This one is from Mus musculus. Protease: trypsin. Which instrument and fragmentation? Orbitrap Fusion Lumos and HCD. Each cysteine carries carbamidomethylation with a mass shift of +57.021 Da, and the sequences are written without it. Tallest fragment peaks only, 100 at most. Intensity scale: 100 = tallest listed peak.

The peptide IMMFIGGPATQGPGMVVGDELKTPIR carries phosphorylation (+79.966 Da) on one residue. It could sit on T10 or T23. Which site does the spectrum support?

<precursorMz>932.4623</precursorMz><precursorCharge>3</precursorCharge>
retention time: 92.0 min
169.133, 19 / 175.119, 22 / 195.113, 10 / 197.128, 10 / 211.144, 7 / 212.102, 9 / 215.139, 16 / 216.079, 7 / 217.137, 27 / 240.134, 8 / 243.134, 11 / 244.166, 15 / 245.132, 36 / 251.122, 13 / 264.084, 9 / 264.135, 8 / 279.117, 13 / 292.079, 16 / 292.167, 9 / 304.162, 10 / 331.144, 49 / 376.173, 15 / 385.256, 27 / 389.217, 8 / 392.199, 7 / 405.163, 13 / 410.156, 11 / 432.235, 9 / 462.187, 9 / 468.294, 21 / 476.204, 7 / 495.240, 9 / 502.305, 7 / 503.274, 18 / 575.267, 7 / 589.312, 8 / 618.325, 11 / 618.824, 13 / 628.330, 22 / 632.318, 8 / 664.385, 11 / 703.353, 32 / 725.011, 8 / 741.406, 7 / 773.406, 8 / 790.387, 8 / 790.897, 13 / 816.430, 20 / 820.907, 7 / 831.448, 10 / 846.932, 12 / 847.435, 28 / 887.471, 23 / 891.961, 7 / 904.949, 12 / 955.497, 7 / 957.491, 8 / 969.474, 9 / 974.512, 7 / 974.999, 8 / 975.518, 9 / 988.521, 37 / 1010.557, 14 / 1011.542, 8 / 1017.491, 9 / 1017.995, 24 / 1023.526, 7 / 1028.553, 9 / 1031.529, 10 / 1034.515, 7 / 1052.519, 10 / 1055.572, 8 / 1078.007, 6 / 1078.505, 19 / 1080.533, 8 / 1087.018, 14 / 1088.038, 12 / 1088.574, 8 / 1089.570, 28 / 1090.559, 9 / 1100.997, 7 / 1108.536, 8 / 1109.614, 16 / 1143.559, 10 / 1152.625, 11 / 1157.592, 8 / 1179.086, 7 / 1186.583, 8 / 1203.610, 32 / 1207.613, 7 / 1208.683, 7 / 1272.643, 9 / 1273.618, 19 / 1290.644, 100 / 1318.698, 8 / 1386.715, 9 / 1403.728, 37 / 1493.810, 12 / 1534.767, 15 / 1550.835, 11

The location is T23: IMMFIGGPATQGPGMVVGDELKT[Phospho]PIR. The assignment to T23 agrees with y9+ at 1108.536 and y10+ at 1207.613, while the assignment to T10 does not.

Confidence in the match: almost certain, 99%
What each peak is: 175.12 (y1+ +R), 385.26 (y3+ +PI), 1108.54 (y9+), 1207.61 (y10+ +V), 975.00 (y18++), 1023.53 (y19++ +P), 1080.53 (y21++ +GG), 245.13 (b2+ +IM), 376.17 (b3+ +M), 847.44 (b8+), 468.29 (y4-H3PO4+), 1010.56 (y9-H3PO4+), 1109.61 (y10-H3PO4+), 1208.68 (y11-H3PO4+), 1493.81 (y14-H3PO4+), 1550.84 (y15-H3PO4+), 974.51 (y19-H3PO4++), 1031.53 (y21-H3PO4++), 618.33 (b5-H2O+), 1186.58 (b12-H2O+), 217.14 (a2+), 212.10 (int GGP), 392.20 (int MFI), 410.16 (int MMF)